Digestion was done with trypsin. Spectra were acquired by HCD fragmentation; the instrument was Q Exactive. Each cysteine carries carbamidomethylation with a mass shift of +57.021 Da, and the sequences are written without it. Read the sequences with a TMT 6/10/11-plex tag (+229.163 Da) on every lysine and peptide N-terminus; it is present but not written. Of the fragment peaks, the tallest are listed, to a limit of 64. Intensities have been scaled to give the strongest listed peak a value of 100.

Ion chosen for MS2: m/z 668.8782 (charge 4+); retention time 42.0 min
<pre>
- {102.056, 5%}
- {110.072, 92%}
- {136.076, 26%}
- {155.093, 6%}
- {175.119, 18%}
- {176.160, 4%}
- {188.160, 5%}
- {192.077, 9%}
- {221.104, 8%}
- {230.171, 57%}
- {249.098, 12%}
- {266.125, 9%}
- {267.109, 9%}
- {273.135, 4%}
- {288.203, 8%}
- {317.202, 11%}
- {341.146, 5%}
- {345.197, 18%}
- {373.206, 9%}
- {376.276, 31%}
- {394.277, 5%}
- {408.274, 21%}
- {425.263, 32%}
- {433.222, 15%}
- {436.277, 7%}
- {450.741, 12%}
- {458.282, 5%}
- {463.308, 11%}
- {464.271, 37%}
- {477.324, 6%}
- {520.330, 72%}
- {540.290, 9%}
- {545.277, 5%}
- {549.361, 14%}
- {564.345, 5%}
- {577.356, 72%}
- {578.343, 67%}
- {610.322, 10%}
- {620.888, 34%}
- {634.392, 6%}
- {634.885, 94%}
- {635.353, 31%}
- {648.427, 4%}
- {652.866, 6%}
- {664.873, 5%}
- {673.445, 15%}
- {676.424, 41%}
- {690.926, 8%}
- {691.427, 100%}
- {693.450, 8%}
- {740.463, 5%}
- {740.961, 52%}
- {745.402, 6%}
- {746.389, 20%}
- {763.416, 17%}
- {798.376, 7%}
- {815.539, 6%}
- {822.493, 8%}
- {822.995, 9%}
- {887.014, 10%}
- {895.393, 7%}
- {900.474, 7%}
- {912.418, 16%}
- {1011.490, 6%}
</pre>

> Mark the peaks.
mz,ion
376.276,y1+
463.308,y2+
520.330,y3+
635.353,y4+
763.416,y5+
900.474,y6+
450.741,y6++
345.197,b1+
458.282,b2+
815.539,b3+
408.274,b3++
578.343,b6++
634.885,b7++
691.427,b8++
740.961,b9++
822.493,b10++
887.014,b11++
745.402,y5-H2O+
746.389,y5-NH3+
373.206,y5-H2O++
317.202,a1+
249.098,internal-EH-H2O
266.125,internal-HQ
267.109,internal-EH
341.146,internal-PEN
102.056,Imm-E
110.072,Imm-H
136.076,Imm-Y
230.171,intact tag
822.995,b10++ isotope

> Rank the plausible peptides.
#1 DIKPENLLVYEHQDGSK (firm, 99%)